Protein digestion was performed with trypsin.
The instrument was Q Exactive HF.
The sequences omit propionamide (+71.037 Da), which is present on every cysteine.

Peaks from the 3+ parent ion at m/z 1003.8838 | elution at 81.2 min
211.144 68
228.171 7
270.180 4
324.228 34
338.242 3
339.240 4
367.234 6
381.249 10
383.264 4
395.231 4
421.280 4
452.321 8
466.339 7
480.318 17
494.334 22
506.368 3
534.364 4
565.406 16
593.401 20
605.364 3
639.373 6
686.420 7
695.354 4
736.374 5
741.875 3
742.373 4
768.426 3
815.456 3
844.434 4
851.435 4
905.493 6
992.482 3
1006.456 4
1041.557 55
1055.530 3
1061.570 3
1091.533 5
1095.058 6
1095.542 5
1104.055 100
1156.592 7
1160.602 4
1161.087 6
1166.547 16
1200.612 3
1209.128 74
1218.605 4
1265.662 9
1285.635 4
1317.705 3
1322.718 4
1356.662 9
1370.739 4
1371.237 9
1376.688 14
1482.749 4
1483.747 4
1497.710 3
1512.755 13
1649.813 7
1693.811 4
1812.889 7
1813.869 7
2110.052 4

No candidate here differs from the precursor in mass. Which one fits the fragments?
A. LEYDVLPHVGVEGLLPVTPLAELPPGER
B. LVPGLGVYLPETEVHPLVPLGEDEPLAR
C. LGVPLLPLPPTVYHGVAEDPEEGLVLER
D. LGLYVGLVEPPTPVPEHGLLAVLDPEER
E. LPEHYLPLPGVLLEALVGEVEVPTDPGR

Answer: C (LGVPLLPLPPTVYHGVAEDPEEGLVLER).

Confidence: confident
Peak identities:
- y6, 686.420
- y7, 815.456
- y9, 1041.557
- y10, 1156.592
- y11, 1285.635
- y12, 1356.662
- y14, 1512.755
- y15, 1649.813
- y16, 1812.889
- y19, 2110.052
- y19^2, 1055.530
- y20^2, 1104.055
- y21^2, 1160.602
- y22^2, 1209.128
- y23^2, 1265.662
- y25^2, 1370.739
- b3, 270.180
- b4, 367.234
- b5, 480.318
- b6, 593.401
- y20-18^2, 1095.058
- y20-17^2, 1095.542
- y22-17^2, 1200.612
- a4, 339.240
- a5, 452.321
- a6, 565.406
- int PL, 211.144
- int PLL, 324.228
- int GLVL, 383.264
- int PPTV, 395.231
- int PLLP, 421.280
- int PLLPL, 534.364
- int PLPPTV, 605.364
- int PPTVYH, 695.354
- y25^2 M+1, 1371.237